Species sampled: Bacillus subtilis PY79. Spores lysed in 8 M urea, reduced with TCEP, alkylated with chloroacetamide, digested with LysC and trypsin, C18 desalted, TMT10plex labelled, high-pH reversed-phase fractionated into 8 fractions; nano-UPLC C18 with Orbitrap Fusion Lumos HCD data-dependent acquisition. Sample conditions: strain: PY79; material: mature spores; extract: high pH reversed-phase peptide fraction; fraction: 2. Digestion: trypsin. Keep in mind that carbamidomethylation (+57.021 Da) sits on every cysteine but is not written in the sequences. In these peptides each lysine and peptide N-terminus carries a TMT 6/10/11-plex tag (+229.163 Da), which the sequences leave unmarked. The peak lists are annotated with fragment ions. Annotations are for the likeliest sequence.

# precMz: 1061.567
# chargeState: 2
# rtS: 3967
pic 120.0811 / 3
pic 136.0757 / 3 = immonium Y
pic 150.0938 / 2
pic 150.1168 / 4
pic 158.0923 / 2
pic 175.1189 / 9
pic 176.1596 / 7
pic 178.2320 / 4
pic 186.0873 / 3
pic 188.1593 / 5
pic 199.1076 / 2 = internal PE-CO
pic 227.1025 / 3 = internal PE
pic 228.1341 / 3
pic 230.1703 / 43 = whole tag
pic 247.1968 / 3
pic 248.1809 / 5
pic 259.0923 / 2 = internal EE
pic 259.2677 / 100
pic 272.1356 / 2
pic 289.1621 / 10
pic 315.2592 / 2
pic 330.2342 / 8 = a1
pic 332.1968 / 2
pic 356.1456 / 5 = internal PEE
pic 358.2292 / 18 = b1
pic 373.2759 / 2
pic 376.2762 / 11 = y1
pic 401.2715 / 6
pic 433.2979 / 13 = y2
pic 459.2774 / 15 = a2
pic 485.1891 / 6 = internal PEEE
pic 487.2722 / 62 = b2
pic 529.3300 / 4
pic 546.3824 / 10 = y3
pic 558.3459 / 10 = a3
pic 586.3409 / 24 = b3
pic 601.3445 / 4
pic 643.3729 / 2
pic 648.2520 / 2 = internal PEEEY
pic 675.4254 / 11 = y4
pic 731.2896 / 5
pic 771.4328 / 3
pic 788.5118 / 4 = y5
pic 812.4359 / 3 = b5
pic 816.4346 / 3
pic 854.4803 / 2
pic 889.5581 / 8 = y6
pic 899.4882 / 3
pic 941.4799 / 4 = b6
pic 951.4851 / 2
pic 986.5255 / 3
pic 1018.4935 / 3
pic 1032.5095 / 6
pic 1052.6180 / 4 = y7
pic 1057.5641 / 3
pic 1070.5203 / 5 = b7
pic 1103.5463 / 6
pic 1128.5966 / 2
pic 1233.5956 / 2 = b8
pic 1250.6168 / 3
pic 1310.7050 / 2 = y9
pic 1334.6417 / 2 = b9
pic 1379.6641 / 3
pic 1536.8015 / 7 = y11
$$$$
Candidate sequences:
1. QEVPEEEYTIELGK	confident
Monoisotopic mass: 2121.1247 Da
Bonds covered: 12 of 13
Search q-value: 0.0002
Source protein: Pyruvate dehydrogenase E1 component subunit beta (pdhB, P21882)
Precursor neutral mass: 2121.119 Da